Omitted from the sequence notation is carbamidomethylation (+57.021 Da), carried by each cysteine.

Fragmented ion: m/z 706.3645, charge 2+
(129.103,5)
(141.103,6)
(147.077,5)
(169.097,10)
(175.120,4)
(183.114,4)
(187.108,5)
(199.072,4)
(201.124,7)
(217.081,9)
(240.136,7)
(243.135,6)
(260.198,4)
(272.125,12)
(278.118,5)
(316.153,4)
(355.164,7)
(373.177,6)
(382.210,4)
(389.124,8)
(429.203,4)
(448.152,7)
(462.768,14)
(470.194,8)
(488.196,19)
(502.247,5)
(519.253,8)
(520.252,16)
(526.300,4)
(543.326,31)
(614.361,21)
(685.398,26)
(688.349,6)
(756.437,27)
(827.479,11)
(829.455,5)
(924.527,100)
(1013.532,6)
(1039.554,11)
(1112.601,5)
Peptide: VGDTDPAAAAPGTIR
Certainty: almost certain, 99%
PTMs: none | Molecular formula: C59H98N18O22 | Precursor mass error: +2.9 ppm | Share of listed intensity explained: 76% | Bonds covered: 9 of 14 | Protein match: Nucleoside diphosphate kinase (nme4, A0AB40E4T4) | Residues: 131-145 | Neutral mass: 1410.714 Da | Cleavage: one end was not made by the enzyme | Stretches of unproven order: V1-D3, P11-I14
Peak identities: [(129.103, "a2+"), (141.103, "PA-CO internal"), (169.097, "PA internal"), (175.120, "y1+"), (199.072, "DT-H2O internal"), (217.081, "DT internal"), (240.136, "PAA internal"), (272.125, "b3+"), (355.164, "b4-H2O+"), (373.177, "b4+"), (382.210, "PAAAA internal"), (462.768, "y10++"), (470.194, "b5-H2O+"), (488.196, "b5+"), (526.300, "y5-NH3+"), (543.326, "y5+"), (614.361, "y6+"), (685.398, "y7+"), (756.437, "y8+"), (827.479, "y9+"), (924.527, "y10+"), (1039.554, "y11+")]

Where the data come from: The specimen is from Danio rerio. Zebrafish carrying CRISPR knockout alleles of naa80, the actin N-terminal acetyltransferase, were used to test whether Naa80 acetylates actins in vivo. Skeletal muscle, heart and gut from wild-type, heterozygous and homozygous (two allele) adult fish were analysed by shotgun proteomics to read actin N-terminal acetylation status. The protease here was trypsin. Acquired on Orbitrap Exploris 480 with HCD.